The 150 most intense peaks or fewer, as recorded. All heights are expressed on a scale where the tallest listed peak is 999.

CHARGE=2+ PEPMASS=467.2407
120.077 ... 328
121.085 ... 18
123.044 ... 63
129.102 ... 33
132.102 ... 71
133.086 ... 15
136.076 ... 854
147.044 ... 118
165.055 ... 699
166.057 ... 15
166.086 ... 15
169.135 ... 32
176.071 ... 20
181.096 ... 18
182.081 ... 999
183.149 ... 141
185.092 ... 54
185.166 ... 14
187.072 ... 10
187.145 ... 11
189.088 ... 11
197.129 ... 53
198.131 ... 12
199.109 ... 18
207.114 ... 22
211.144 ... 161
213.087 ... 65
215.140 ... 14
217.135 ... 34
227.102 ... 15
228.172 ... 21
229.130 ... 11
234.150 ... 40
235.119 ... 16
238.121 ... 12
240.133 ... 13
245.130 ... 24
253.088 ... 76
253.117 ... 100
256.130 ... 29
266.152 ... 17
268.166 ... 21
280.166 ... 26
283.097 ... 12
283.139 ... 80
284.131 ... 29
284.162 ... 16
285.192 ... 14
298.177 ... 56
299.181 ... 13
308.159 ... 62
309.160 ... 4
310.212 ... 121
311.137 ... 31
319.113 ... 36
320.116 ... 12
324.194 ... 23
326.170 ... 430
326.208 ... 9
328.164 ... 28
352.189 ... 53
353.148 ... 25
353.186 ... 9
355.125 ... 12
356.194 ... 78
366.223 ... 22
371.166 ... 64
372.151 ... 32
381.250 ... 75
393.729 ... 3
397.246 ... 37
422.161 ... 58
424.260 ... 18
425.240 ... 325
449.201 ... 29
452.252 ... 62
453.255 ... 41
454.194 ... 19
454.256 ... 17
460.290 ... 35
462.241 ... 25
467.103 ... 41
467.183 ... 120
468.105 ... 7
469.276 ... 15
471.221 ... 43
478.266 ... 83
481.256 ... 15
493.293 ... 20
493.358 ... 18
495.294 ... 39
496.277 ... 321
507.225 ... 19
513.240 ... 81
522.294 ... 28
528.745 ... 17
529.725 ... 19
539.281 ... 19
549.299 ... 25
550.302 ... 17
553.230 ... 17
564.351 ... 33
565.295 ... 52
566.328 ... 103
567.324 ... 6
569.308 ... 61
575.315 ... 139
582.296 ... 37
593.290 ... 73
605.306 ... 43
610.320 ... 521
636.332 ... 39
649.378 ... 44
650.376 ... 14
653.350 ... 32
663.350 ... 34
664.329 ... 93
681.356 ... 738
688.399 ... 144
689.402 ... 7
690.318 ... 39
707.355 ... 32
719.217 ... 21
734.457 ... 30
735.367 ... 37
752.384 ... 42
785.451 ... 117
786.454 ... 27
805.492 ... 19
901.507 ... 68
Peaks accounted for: 182.081 y1 +Y, 253.117 y2 +A, 213.087 b2 +DP, 326.170 b3 +I, 425.240 b4 +V, 496.277 b5 +A, 610.320 b6 +N, 681.356 b7 +A, 308.159 b3-18, 478.266 b5-18, 593.290 b6-17, 663.350 b7-18, 664.329 b7-17, 735.367 b8-17, 185.092 a2, 298.177 a3, 397.246 a4, 183.149 PI-28 internal, 211.144 PI internal, 310.212 PIV internal, 328.164 ANAA internal, 356.194 VANA internal, 381.250 PIVA internal, 495.294 PIVAN internal, 566.328 PIVANA internal, 136.076 immonium Y, 299.181 a3 iso1, 309.160 b3-18 iso1
Best match: DPIVANAAY
Probability: 0.99
PTMs: none | Calculated mass: 932.4603 Da | Intensity explained: 57% | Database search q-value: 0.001 | Neutral mass: 932.467 Da

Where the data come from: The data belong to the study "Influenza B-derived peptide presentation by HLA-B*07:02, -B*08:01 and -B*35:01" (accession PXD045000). Taxonomy: Homo sapiens. Recorded for this sample: strain: C1R.B*35:01; material: B-lymphoblastoid cells; genotype: transfected with HLA-B*35:01; treatment: uninfected; extract: HLA class I peptides immunopurified with W6/32 antibody; fraction: pool 3. Which protease was used? None; the peptides were measured undigested. Analysis was carried out on Q Exactive.